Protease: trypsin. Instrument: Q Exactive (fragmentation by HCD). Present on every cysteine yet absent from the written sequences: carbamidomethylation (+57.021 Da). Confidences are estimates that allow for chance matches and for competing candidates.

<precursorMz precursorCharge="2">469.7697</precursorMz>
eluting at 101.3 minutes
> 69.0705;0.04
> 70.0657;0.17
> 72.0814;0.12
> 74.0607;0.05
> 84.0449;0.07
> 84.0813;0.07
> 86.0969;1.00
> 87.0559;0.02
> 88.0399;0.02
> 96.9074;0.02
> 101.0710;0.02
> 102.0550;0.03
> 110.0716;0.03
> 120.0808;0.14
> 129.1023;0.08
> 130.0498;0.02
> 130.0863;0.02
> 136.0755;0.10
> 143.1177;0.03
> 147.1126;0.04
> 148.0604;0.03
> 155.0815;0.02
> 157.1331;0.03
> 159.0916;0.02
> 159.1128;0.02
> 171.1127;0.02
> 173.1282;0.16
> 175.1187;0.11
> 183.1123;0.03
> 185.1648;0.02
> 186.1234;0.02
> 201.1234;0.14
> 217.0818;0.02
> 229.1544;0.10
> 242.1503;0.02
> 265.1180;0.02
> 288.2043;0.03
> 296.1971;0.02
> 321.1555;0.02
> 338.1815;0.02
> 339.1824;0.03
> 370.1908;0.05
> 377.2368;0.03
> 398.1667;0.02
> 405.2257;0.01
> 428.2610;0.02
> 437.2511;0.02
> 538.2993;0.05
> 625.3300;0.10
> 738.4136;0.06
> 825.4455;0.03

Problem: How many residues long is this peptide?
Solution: The peptide has 8 residues.

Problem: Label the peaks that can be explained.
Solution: y1 175.1187 | y2 338.1815 | y3 437.2511 | y4 538.2993 | y5 625.3300 | y6 738.4136 | y7 825.4455 | b2 201.1234 | y2-NH3 321.1555 | b2-H2O 183.1123 | b3-H2O 296.1971 | a2 173.1282 | V immonium 72.0814 | T immonium 74.0607 | L/I immonium 86.0969 | Y immonium 136.0755

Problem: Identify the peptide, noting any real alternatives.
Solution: {"ISLSTVYR": "confident, 99%"}

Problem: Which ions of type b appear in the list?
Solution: b2.